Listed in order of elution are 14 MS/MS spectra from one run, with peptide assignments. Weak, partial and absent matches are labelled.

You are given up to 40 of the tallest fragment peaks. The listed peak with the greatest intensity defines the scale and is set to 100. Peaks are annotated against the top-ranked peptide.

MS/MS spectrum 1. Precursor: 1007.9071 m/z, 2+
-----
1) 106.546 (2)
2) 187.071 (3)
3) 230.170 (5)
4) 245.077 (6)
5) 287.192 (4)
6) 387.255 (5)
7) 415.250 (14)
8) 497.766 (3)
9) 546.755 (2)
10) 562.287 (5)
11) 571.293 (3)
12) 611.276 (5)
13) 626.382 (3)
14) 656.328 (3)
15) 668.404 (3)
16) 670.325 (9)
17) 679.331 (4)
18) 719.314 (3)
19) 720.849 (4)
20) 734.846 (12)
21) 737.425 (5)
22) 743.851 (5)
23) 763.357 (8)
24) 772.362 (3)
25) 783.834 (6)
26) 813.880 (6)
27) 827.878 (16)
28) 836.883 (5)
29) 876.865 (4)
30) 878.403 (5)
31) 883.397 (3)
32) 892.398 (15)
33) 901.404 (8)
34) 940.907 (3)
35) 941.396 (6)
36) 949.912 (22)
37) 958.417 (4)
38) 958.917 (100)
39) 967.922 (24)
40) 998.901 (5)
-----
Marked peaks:
| m/z | ion |
|---|---|
| 958.917 | precursor-H3PO4++ |
| 827.878 | b13-H3PO4++ |
| 892.398 | b14-H3PO4++ |
| 415.250 | b2 |
| 734.846 | b11-H3PO4++ |
| 670.325 | b10-H3PO4++ |
| 763.357 | b12-H3PO4++ |
| 245.077 | y2-H2O |
| 783.834 | b11++ |
| 941.396 | b14++ |
| 737.425 | b5-H3PO4 |
| 611.276 | b8++ |
| 998.901 | precursor-H2O++ |
| 387.255 | a2 |
| 230.170 | intact tag |
| 562.287 | b8-H3PO4++ |
| 876.865 | b13++ |
| 287.192 | b1 |
| 719.314 | b10++ |
| 668.404 | b4 |
| 187.071 | internal EG |
| 497.766 | b7-H3PO4++ |
| 546.755 | b7++ |
Peptide matches:
* (+229.16)-GQPRS(+79.97)QEESEEGEED | 99%

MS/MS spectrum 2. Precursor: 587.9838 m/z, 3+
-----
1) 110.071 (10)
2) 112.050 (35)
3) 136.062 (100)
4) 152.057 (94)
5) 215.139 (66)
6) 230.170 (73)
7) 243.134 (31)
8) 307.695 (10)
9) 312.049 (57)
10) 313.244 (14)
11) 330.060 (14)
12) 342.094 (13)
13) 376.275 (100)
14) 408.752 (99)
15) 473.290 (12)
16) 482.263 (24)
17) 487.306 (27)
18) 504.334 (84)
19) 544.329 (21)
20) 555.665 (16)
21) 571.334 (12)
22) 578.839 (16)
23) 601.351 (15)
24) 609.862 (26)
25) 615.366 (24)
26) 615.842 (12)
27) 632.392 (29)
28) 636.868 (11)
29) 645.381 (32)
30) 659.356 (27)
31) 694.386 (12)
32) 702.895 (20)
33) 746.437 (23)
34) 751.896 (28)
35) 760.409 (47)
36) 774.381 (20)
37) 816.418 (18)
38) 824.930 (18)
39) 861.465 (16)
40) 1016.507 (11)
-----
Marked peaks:
| m/z | ion |
|---|---|
| 376.275 | y1 |
| 504.334 | y2 |
| 230.170 | intact tag |
| 215.139 | a2 |
| 760.409 | y9++ |
| 645.381 | y7++ |
| 243.134 | b2 |
| 632.392 | y3 |
| 751.896 | y9-NH3++ |
| 487.306 | y2-NH3 |
| 659.356 | internal DDAK(+229.16) |
| 609.862 | y6++ |
| 615.366 | y3-NH3 |
| 746.437 | y4 |
| 544.329 | internal DAK(+229.16) |
| 702.895 | y8++ |
| 816.418 | y10-NH3++ |
| 824.930 | y10++ |
| 861.465 | y5 |
| 601.351 | y6-NH3++ |
| 694.386 | y8-NH3++ |
| 473.290 | internal K(+229.16)D |
| 1016.507 | b7 |
| 636.868 | y7-NH3++ |
Peptide matches:
* LEDDAK(+229.16)DNQQK(+229.16) | 99%

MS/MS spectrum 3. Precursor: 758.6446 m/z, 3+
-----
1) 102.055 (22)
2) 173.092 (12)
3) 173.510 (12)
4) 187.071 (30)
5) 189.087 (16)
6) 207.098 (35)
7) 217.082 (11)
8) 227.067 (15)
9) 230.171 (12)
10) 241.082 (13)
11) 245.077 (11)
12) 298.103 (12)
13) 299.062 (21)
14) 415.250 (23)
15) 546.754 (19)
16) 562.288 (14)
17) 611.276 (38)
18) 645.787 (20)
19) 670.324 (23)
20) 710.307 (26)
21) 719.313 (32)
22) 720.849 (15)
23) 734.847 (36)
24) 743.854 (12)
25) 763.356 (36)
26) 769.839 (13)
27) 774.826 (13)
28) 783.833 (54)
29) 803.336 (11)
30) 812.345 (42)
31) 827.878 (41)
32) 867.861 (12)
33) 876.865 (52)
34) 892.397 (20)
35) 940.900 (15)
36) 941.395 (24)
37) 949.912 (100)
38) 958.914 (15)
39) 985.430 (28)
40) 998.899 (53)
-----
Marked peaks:
| m/z | ion |
|---|---|
| 949.912 | b15-H3PO4++ |
| 783.833 | b11++ |
| 998.899 | b15++ |
| 876.865 | b13++ |
| 812.345 | b12++ |
| 827.878 | b13-H3PO4++ |
| 611.276 | b8++ |
| 763.356 | b12-H3PO4++ |
| 734.847 | b11-H3PO4++ |
| 207.098 | y2 |
| 719.313 | b10++ |
| 187.071 | internal EG |
| 985.430 | b16-H3PO4++ |
| 710.307 | b10-H2O++ |
| 941.395 | b14++ |
| 670.324 | b10-H3PO4++ |
| 415.250 | b2 |
| 102.055 | immonium E |
| 645.787 | b9-H2O++ |
| 892.397 | b14-H3PO4++ |
| 546.754 | b7++ |
| 189.087 | y2-H2O |
| 227.067 | internal ED-H2O |
| 562.288 | b8-H3PO4++ |
| 774.826 | b11-H2O++ |
| 173.092 | internal AT |
| 230.171 | intact tag |
| 867.861 | b13-H2O++ |
| 803.336 | b12-H2O++ |
| 217.082 | internal ES |
| 245.077 | internal ED |
Peptide matches:
* (+229.16)-GQPRS(+79.97)QEESEEGEEDATS | 99%

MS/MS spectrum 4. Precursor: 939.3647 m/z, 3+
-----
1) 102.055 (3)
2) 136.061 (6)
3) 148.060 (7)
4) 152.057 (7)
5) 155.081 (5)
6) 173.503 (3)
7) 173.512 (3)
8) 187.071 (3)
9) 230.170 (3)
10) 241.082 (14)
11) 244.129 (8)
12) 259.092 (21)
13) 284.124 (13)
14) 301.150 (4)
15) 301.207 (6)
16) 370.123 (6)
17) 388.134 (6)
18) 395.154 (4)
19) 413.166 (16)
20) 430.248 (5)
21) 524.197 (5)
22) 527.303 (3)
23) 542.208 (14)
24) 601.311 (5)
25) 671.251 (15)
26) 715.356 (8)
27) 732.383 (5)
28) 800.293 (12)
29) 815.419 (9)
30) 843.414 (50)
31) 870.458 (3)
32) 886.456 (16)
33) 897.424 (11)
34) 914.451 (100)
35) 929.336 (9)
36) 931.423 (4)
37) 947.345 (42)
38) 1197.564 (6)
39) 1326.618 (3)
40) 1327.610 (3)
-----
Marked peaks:
| m/z | ion |
|---|---|
| 413.166 | y4-NH3 |
| 284.124 | y3-NH3 |
| 244.129 | y2 |
| 301.207 | b1 |
| 301.150 | y3 |
| 931.423 | b7 |
| 527.303 | b3 |
| 230.170 | intact tag |
| 102.055 | immonium E |
Peptide matches:
* (+229.16)-APESSDDSEDSSDSSSGSEEDGEGPQ | 60%

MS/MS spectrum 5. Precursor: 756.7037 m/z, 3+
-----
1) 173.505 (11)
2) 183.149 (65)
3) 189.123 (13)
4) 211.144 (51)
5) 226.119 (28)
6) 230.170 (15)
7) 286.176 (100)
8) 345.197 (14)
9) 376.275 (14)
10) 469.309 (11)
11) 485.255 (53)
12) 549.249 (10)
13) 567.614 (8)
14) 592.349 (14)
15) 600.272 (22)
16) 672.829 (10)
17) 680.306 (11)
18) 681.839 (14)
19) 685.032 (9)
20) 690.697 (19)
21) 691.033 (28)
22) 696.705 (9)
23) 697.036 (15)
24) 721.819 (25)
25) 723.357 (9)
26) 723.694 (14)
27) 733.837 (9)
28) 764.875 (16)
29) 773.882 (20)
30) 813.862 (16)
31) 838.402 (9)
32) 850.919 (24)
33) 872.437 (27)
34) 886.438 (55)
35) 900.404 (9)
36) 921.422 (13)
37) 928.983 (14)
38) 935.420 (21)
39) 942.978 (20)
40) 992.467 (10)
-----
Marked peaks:
| m/z | ion |
|---|---|
| 286.176 | y3 |
| 183.149 | internal LP-CO |
| 886.438 | b17-H3PO4++ |
| 485.255 | b3-H3PO4 |
| 211.144 | internal LP |
| 226.119 | internal PGA |
| 721.819 | b12-H2O++ |
| 850.919 | b16-H3PO4++ |
| 935.420 | b17++ |
| 773.882 | b14-H3PO4++ |
| 942.978 | b18-H3PO4++ |
| 813.862 | b14-H2O++ |
| 230.170 | intact tag |
| 681.839 | b12-H3PO4++ |
| 345.197 | b1 |
| 189.123 | y2 |
| 680.306 | b11++ |
Peptide matches:
* (+229.16)-DAS(+79.97)PGRGSHGQTPSPGALPLG | 90%

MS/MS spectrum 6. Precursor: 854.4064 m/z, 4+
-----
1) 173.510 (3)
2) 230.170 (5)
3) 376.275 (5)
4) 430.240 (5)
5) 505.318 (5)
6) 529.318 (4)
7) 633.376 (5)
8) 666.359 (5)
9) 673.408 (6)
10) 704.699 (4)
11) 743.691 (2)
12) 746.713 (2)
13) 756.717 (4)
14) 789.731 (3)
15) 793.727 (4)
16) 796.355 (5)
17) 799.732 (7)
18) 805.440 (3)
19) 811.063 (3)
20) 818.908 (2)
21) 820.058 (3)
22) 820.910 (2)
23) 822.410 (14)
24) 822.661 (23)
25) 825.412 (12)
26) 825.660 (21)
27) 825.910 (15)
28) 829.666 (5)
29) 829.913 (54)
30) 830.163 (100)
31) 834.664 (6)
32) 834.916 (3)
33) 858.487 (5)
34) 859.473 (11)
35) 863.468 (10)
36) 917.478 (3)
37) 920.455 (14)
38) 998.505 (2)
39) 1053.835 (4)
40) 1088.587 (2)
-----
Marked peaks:
| m/z | ion |
|---|---|
| 830.163 | precursor-H3PO4++++ iso1 |
| 829.913 | precursor-H3PO4++++ |
| 920.455 | b6 |
| 859.473 | y5 |
| 796.355 | b12-H2O++ |
| 505.318 | y2 |
| 633.376 | y3 |
| 230.170 | intact tag |
| 376.275 | y1 |
| 430.240 | y5++ |
| 529.318 | b3 |
Peptide matches:
* (+229.16)-GIEFEDESSDRDARPALET(+79.97)QPQ(+0.98)QEK(+229.16) | 45%
* (+229.16)-GIEFEDES(+79.97)SDRDARPALETQPQQEK(+229.16) as its M+1 isotope | 15%
* (+229.16)-GIEFEDESS(+79.97)DRDARPALETQPQQEK(+229.16) as its M+1 isotope | 15%
* (+229.16)-GIEFEDESSDRDARPALET(+79.97)Q(+0.98)PQQEK(+229.16) | 10%

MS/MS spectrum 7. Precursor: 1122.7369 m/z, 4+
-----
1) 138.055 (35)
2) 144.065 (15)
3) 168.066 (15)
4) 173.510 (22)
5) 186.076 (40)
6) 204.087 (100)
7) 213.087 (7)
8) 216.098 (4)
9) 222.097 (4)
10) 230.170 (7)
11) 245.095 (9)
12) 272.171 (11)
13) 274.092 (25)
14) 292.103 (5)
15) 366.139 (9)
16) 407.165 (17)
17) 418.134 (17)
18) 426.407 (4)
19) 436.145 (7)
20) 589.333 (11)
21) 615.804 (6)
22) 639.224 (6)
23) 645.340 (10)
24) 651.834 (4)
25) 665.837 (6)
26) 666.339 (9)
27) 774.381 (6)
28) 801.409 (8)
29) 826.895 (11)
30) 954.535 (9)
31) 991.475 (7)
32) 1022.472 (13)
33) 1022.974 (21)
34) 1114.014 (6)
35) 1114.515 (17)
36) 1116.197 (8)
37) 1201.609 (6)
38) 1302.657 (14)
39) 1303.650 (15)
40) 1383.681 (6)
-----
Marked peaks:
| m/z | ion |
|---|---|
| 1022.974 | b17++ iso1 |
| 1022.472 | b17++ |
| 666.339 | b9-H2O++ |
| 230.170 | intact tag |
Peptide matches:
* (+229.16)-K(+229.16)GEASSSDEGSDSSSSSSESEM(+15.99)TSESEEEQLEPASWSR as its M+1 isotope | 45%
* (+229.16)-K(+229.16)GEASSSDEGSDSSSSSSESEMTSESEEEQLEP(+15.99)ASWSR as its M+1 isotope | 10%
The doubt is over which residue is modified.

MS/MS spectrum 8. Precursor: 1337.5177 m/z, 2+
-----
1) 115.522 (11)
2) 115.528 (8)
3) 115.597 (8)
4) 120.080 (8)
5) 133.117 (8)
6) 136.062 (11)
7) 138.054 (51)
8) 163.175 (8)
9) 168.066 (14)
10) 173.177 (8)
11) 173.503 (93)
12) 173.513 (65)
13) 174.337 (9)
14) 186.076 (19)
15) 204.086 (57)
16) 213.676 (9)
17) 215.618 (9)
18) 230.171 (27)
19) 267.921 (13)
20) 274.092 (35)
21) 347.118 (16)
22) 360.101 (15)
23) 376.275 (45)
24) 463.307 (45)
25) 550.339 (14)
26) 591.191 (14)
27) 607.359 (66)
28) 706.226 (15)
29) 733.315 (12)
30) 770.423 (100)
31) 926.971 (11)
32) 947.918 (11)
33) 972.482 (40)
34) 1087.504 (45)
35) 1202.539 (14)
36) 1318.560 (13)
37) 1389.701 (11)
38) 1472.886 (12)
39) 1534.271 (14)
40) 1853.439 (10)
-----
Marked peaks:
| m/z | ion |
|---|---|
| 770.423 | y5 |
| 607.359 | y4 |
| 463.307 | y2 |
| 1087.504 | y8 |
| 376.275 | y1 |
| 972.482 | y7 |
| 230.171 | intact tag |
| 347.118 | b4 |
| 360.101 | internal DED |
| 591.191 | b6 |
| 1202.539 | y9 |
| 550.339 | y3 |
| 120.080 | immonium F |
Peptide matches:
* DSGSDEDFLM(+15.99)EDDDDSDYGSSK(+229.16) | 99%

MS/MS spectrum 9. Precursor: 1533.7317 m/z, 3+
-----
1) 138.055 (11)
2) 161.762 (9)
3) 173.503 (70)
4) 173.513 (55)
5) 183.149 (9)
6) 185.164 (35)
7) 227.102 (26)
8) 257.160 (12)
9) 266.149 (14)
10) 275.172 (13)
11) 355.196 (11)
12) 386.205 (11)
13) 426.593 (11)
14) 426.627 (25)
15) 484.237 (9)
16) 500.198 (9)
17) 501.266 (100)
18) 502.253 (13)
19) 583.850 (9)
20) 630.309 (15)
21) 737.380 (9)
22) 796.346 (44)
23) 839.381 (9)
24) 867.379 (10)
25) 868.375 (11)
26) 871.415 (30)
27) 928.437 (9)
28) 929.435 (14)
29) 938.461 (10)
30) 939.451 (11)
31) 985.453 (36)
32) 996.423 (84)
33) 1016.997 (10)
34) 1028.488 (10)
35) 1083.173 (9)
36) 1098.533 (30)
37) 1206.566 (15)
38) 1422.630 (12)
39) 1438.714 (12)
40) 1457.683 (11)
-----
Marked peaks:
| m/z | ion |
|---|---|
| 985.453 | b7 |
| 871.415 | b5 |
| 386.205 | y3-NH3 |
| 928.437 | b6 |
Peptide matches:
* (+229.16)-YEEYGGGEELPEYPPQ(+0.98)GFYPAPERPYVPPPPPPPDGLDR | 45%
* (+229.16)-YEEYGGGEELPEYPPQGFYPAPERPYVPPPPPPPDGLDR as its M+1 isotope | 10%
A deamidated peptide is hard to tell from a heavier isotope of the unmodified one.

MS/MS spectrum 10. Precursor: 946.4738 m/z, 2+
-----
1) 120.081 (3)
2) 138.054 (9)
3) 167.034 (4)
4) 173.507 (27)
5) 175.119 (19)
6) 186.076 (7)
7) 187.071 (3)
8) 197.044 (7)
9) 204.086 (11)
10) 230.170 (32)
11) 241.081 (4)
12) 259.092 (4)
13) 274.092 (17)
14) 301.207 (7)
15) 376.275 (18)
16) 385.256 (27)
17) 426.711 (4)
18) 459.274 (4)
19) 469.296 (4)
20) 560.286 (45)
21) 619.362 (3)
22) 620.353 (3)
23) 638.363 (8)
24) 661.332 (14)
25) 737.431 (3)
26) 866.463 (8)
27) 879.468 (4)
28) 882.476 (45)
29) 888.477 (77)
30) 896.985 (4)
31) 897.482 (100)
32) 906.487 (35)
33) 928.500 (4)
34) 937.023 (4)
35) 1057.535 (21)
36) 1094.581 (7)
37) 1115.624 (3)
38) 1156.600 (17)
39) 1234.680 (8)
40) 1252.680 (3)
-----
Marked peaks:
| m/z | ion |
|---|---|
| 897.482 | precursor-H3PO4++ |
| 560.286 | b4 |
| 230.170 | intact tag |
| 385.256 | y3 |
| 1057.535 | b9 |
| 175.119 | y1 |
| 1156.600 | b10 |
| 661.332 | b5 |
| 1234.680 | y12-H3PO4 |
| 638.363 | y6-H3PO4 |
| 866.463 | y8-H3PO4 |
| 928.500 | b8 |
| 737.431 | y7-H3PO4 |
Peptide matches:
* (+229.16)-GTGDTPGLEVPSS(+79.97)PLR | 75%
* (+229.16)-GTGDTPGLEVPS(+79.97)SPLR | 15%
The doubt is over which residue is modified.

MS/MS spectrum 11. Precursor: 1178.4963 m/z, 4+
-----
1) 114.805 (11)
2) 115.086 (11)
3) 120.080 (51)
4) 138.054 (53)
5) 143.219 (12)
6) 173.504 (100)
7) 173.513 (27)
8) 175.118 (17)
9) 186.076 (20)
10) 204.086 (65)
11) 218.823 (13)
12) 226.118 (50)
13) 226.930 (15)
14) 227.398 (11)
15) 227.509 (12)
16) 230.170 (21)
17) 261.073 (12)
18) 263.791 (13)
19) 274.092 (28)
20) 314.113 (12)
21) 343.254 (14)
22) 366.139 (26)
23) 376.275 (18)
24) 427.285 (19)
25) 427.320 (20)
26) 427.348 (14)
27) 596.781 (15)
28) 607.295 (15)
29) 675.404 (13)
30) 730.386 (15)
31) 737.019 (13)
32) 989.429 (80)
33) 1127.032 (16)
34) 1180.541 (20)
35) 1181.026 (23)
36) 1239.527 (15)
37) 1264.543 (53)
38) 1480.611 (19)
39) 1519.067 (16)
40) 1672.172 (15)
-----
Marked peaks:
| m/z | ion |
|---|---|
| 989.429 | b7 |
| 1264.543 | b9 |
| 120.080 | immonium F |
| 230.170 | intact tag |
| 1180.541 | y20++ |
| 1480.611 | y25-NH3++ |
| 175.118 | y1 |
| 730.386 | y6 |
| 343.254 | b1 |
Peptide matches:
* (+229.16)-LDDEDGDFQPQEDEEEDDEETIEVEEQQEGNDAEAQRR as its M+1 isotope | 50%

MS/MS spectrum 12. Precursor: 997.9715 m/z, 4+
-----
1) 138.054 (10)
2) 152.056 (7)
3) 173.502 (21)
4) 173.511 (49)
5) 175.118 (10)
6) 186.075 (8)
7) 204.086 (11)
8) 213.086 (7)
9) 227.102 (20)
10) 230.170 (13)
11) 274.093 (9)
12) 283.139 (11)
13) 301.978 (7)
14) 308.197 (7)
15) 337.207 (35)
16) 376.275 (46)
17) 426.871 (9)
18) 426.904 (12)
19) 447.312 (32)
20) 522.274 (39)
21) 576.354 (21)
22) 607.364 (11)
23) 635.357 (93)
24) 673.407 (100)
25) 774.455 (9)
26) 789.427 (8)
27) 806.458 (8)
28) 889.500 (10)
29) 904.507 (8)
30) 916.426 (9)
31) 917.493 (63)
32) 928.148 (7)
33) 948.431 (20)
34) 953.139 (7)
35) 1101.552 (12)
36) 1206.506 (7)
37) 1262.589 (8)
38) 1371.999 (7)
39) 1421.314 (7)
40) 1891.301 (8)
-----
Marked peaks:
| m/z | ion |
|---|---|
| 673.407 | y4 |
| 635.357 | b3 |
| 917.493 | b6 |
| 376.275 | y1 |
| 522.274 | b2 |
| 337.207 | y4++ |
| 447.312 | y2 |
| 576.354 | y3 |
| 227.102 | internal EP |
| 230.170 | intact tag |
| 283.139 | internal PGQ |
| 607.364 | a3 |
| 889.500 | a6 |
| 774.455 | y5 |
| 789.427 | b5 |
| 308.197 | internal PPL |
Peptide matches:
* (+229.16)-EYIPGQPPLS(+79.97)QSSDSS(+79.97)PTRNSEPAGLETPEAK(+229.16) as its M+1 isotope | 15%
* (+229.16)-EYIPGQPPLSQSS(+79.97)DSS(+79.97)PTRNSEPAGLETPEAK(+229.16) as its M+1 isotope | 10%
* (+229.16)-EYIPGQPPLSQS(+79.97)SDSS(+79.97)PTRNSEPAGLETPEAK(+229.16) as its M+1 isotope | 10%
* (+229.16)-EYIPGQPPLSQSSDS(+79.97)S(+79.97)PTRNSEPAGLETPEAK(+229.16) as its M+1 isotope | 10%
The doubt is over which residue is modified.

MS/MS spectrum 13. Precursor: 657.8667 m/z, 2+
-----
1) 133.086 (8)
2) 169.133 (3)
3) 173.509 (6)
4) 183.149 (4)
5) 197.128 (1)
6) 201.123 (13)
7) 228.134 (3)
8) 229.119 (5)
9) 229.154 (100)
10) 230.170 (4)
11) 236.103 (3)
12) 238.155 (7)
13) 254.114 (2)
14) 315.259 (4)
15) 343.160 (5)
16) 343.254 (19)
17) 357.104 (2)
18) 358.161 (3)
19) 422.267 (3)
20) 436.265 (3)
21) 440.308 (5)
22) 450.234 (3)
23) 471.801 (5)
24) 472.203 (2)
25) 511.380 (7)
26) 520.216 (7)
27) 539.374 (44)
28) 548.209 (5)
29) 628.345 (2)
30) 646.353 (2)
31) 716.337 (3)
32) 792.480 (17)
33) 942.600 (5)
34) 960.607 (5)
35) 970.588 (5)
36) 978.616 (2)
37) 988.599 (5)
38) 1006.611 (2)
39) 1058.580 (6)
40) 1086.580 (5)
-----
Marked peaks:
| m/z | ion |
|---|---|
| 229.154 | y2 |
| 539.374 | b3 |
| 343.254 | b1 |
| 792.480 | b6-H3PO4 |
| 511.380 | a3 |
| 1058.580 | a8 |
| 988.599 | b8-H3PO4 |
| 1086.580 | b8 |
| 548.209 | internal PVPSS(+79.97) |
| 440.308 | b2 |
| 230.170 | intact tag |
| 315.259 | a1 |
| 169.133 | internal PV-CO |
| 197.128 | internal PV |
Peptide matches:
* (+229.16)-IPVPSS(+79.97)PVPI | 85%
* (+229.16)-IPVPS(+79.97)SPVPI | 15%
The doubt is over which residue is modified.

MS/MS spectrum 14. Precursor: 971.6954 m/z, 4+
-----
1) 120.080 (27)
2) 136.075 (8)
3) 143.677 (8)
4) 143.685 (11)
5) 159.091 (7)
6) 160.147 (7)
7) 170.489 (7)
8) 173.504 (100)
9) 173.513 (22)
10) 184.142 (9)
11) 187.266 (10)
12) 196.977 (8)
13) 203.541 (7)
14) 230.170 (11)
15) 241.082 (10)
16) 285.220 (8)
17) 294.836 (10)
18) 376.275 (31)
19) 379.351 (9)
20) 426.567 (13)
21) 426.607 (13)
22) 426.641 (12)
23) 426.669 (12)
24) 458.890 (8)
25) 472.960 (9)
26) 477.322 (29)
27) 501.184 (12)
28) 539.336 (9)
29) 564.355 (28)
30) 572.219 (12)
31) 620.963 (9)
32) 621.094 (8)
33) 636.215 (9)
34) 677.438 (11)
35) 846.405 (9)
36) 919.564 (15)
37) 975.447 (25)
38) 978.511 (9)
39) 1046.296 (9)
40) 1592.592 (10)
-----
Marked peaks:
| m/z | ion |
|---|---|
| 376.275 | y1 |
| 477.322 | y2 |
| 564.355 | y3 |
| 975.447 | b7 |
| 919.564 | y6 |
| 677.438 | y4 |
| 230.170 | intact tag |
| 846.405 | b6 |
Peptide matches:
* (+229.16)-EAEGTEEGGEEEDDEEMDPQTIDSLIELSTK(+229.16) | 60%

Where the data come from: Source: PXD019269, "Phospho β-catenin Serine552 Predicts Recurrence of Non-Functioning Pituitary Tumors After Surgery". Source organism: Homo sapiens. Sample details: material: pituitary tumour tissue; clinical group: non-functioning pituitary tumour; extract: TiO2 phosphopeptide enrichment; tmt channels: non-invasive/non-recurrent (126), invasive (127, 129), recurrent (130); fraction: bRPLC fraction 7. The peptides come from proteins digested with trypsin. The spectra come from LTQ Orbitrap, and fragmentation was by HCD.